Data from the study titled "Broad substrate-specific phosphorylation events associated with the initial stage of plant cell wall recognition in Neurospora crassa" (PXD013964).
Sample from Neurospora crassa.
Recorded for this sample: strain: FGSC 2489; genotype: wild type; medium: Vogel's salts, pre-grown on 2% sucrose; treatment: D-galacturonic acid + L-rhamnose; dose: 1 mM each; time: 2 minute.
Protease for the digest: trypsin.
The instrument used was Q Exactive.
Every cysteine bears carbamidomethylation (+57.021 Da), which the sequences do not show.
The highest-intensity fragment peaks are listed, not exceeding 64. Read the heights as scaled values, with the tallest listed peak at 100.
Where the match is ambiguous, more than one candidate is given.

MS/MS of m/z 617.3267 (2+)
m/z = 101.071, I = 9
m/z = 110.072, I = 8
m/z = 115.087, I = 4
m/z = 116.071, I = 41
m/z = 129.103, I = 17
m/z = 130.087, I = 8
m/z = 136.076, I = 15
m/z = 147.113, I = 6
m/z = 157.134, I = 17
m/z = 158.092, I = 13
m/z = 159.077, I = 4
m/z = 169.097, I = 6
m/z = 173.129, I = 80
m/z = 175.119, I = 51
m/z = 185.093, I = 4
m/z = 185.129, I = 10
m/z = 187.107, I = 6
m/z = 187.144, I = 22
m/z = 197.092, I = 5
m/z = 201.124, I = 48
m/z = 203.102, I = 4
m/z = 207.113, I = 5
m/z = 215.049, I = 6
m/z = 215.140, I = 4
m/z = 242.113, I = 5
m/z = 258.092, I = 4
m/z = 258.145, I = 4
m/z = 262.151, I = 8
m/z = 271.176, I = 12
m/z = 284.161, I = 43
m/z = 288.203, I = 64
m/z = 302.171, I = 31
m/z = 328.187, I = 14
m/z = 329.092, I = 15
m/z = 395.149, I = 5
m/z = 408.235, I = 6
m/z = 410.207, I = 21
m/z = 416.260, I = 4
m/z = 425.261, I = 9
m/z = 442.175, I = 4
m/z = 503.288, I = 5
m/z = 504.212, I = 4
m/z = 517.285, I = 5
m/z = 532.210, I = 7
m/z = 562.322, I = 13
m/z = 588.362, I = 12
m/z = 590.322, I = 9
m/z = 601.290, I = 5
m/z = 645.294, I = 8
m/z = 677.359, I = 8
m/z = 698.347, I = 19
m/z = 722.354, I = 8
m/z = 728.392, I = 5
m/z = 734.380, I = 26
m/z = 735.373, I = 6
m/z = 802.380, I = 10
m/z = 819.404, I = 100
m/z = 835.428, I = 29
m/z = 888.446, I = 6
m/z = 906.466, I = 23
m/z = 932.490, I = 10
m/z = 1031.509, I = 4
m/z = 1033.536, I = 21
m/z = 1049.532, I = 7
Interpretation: TVTIPCHHIR
ID confidence: confident
PTMs: only the fixed ones
Theoretical neutral mass: 1232.6448 Da
Error: -4.8 ppm
Intensity explained: 60%
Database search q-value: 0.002
From protein: Woronin body major protein (hex-1, P87252)
Location: 32-41
Protein's organism: Neurospora crassa
Peptide ends: one end was not made by the enzyme
Order taken from the database: T1-V2
Explained peaks: 175.119 is y1 +R, 288.203 is y2 +I, 425.261 is y3 +H, 562.322 is y4 +H, 722.354 is y5 +C, 819.404 is y6 +P, 410.207 is y6++, 932.490 is y7 +I, 1033.536 is y8 +T, 201.124 is b2 +TV, 302.171 is b3 +T, 158.092 is y1-NH3, 271.176 is y2-NH3, 408.235 is y3-NH3, 802.380 is y6-NH3, 284.161 is b3-H2O, 173.129 is a2, 187.144 is internal TI-CO, 215.140 is internal TI, 258.092 is internal PC, 395.149 is internal PCH, 532.210 is internal PCHH, 645.294 is internal PCHHI, 110.072 is imm. H